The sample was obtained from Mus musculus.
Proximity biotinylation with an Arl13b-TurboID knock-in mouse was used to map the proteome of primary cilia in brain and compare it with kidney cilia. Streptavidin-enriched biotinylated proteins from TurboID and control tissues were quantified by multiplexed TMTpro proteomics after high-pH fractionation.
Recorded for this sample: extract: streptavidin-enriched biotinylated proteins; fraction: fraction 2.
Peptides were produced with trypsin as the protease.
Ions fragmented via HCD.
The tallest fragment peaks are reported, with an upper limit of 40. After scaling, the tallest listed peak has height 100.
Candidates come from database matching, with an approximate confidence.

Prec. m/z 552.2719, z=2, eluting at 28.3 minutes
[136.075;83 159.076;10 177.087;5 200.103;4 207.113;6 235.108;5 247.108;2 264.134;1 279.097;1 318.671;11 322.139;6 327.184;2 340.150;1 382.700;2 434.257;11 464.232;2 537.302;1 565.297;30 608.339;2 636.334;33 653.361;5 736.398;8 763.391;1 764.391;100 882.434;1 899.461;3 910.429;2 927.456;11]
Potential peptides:
1. [TMTpro]-EMAQYAS | confident, 98%
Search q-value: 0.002; From protein: Acetyl-CoA carboxylase 1 (Acaca, Q5SWU9); Position in protein: 920-926; Protein's organism: Mus musculus; Cleavage: one end was not made by the enzyme; Stretches of unproven order: A6-S7
Annotated peaks:
b4	764.391
Imm-Y	136.075
b3	636.334
b2	565.297
b1	434.257
b5	927.456
y2-H2O	159.076
a4	736.398
y3-H2O	322.139
int. YA-CO	207.113
y2	177.087
int. YA	235.108
int. AQ	200.103
a5	899.461
a3	608.339
b5-NH3	910.429
a2	537.302
y3	340.150